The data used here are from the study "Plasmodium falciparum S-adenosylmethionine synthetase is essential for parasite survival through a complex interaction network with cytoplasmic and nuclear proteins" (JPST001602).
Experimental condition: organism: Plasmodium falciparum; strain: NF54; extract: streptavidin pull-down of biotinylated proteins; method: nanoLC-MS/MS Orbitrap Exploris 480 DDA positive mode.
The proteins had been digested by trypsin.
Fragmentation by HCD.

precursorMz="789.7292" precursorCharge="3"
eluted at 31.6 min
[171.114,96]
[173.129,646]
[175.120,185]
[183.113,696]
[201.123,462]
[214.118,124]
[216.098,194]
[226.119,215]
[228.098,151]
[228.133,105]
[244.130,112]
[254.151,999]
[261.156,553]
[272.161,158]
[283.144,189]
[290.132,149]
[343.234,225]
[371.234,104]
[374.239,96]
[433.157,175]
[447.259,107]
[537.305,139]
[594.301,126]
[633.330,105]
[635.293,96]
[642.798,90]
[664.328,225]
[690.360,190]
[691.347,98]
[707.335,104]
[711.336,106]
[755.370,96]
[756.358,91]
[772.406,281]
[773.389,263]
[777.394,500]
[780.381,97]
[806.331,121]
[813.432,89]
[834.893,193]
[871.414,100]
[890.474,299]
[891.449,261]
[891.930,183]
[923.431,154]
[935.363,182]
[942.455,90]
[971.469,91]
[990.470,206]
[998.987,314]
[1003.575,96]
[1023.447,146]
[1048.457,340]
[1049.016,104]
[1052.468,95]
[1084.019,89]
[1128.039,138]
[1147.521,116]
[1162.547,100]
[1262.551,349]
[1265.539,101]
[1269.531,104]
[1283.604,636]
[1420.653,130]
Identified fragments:
261.16 y2
374.24 y3
537.31 y4
1283.60 y11
1420.65 y12
834.89 y14²⁺
998.99 y17²⁺
1084.02 y19²⁺
201.12 b2
272.16 b3
371.23 b4
244.13 y2-NH3
635.29 y5-NH3
990.47 y17-NH3²⁺
183.11 b2-H2O
254.15 b3-H2O
173.13 a2
343.23 a4
171.11 internal AV
214.12 internal VN
216.10 internal NT
228.13 internal IN
Sequence: LSAVNTITFHPC[Carbamidomethyl]ISSSDYINK, 90%
Modified residues: carbamidomethylation on C12 | Calculated monoisotopic mass: 2366.1576 Da | Matched intensity: 48% | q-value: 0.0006 | Precursor neutral mass: 2366.166 Da | Residues the ladder does not order: L1-S2, N5-I7, T8-F9, P11-D17, N20-K21